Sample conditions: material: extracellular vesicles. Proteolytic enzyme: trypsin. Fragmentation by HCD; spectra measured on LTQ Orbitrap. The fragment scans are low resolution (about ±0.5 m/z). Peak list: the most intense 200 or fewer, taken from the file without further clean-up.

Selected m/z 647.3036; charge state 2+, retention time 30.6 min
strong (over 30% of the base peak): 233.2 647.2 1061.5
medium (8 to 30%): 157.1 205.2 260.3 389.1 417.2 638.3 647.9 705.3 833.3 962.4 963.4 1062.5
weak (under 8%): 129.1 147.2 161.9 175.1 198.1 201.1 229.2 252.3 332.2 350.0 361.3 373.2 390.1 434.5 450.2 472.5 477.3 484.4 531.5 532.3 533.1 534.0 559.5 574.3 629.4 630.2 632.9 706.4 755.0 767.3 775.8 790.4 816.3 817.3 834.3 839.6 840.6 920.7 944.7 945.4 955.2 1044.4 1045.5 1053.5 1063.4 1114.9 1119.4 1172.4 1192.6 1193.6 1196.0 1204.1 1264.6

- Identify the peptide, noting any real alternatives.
  TMVEQNSDELK
Confidence in the match: confident, 99%
Lower-ranked matches: none

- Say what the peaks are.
    1061.5 y9
  233.2 b2
  205.2 a2
  962.4 y8
  1062.5 y9 13C
  833.3 y7
  963.4 y8 13C
  389.1 y3
  417.2 y7 2+
  638.3 parent-H2O 2+
  705.3 y6
  260.3 y2
  332.2 b3
  574.3 y5-NH3
  816.3 y7-NH3
  531.5 y9 2+
  147.2 y1
  834.3 y7 13C
  790.4 b7
  390.1 y3 13C
  945.4 y8-NH3
  129.1 y1-H2O
  817.3 y7-NH3 13C
  1044.4 y9-NH3
  1119.4 a10
  706.4 y6 13C
  1045.5 y9-NH3 13C
  1192.6 y10

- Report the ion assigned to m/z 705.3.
  m/z 705.3 is due to y6, that is, the last 6 residues (NSDELK), charge 1+.

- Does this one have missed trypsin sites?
  None.

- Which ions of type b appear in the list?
  b2, b3 and b7.

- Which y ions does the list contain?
  y1, y2, y3, y6, y7, y8, y9 and y10.